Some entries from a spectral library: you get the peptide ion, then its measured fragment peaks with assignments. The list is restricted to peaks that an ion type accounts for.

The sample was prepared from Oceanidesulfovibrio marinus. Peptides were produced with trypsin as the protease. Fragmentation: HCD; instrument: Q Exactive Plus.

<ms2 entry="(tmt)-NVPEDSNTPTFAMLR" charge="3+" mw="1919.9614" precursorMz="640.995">
<MZ>175.119 199.107 230.170 342.129 344.212 415.286 418.228 443.281 490.278 637.348 669.376 738.396 784.403 835.449 871.436 985.477</MZ>
<h>56 12 45 19 21 19 16 100 18 21 19 22 33 74 15 13</h>
<label>"y1" "internal TP" "whole tag" "internal PED" "b1" "a2" "y7²⁺" "b2" "y4" "y5" "b4" "y6" "b5" "y7" "b6" "b7"</label>
</ms2>
Certainty: secure